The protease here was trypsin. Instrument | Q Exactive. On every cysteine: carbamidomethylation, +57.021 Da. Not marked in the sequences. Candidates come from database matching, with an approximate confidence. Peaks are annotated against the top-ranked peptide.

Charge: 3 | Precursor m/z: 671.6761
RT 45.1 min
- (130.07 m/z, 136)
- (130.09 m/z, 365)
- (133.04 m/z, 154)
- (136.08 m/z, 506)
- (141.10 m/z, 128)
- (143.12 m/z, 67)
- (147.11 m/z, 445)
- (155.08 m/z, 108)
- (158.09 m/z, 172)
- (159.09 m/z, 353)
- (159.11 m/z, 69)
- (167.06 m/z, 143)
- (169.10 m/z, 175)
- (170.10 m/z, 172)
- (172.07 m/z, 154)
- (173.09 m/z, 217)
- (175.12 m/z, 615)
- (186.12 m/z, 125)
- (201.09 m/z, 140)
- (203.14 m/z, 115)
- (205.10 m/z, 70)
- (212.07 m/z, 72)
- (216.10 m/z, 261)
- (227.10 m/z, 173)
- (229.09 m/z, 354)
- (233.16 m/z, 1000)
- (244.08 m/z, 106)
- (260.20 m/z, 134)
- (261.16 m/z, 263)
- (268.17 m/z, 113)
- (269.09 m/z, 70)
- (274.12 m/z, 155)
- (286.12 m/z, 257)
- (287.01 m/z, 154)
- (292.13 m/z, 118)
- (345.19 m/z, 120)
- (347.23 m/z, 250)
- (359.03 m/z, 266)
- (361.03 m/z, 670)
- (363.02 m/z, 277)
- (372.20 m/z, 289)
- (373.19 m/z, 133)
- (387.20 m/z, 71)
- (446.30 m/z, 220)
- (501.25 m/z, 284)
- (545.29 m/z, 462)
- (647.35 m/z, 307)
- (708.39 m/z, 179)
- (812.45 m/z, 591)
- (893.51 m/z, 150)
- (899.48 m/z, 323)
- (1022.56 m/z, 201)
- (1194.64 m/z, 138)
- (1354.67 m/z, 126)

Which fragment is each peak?
130.09,y1-NH3
133.04,imm. C(cam)
147.11,y1
233.16,a2
260.20,y2
261.16,b2
286.12,internal NNG
347.23,y3
446.30,y4
708.39,y6
893.51,y8
1022.56,y9
1194.64,y11
1354.67,y12

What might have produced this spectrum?
- FLNNGICTAEGKFDVSLK (0.99)

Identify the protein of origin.
Complement factor I (CFI, A0A9L0RE17), residues 160 to 177.

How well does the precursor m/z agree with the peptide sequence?
Against the calculated m/z of 671.6752, the error is +1.4 ppm.